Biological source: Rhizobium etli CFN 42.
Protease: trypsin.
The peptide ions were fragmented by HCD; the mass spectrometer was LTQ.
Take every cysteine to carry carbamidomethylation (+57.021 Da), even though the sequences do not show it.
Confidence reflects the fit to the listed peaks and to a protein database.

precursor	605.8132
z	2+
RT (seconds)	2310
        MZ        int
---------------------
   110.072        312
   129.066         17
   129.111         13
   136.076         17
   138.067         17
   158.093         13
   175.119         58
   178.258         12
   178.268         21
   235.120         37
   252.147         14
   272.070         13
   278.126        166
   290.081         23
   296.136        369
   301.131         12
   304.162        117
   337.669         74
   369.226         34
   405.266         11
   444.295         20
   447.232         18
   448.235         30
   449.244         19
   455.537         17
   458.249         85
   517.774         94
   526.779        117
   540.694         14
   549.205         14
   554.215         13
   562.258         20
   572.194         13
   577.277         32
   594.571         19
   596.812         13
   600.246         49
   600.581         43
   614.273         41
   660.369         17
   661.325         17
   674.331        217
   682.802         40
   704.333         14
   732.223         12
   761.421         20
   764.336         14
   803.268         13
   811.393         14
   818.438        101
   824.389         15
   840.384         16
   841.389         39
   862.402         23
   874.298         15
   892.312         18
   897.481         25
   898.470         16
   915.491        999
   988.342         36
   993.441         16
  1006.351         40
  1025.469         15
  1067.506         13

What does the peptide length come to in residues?
12 residues in total.

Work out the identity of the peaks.
175.119 is y1 | 444.295 is y4 | 660.369 is y6 | 761.421 is y7 | 818.438 is y8 | 915.491 is y9 | 458.249 is y9^2+ | 526.779 is y10^2+ | 296.136 is b3 | 158.093 is y1-17 | 897.481 is y9-18 | 898.470 is y9-17 | 449.244 is y9-18^2+ | 517.774 is y10-18^2+ | 278.126 is b3-18 | 862.402 is b9-18 | 596.812 is p-18^2+ | 235.120 is int HP | 110.072 is immonium H

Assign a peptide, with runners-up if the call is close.
SAHPGTSELVGR
Probability: 99%
Lower-ranked matches: none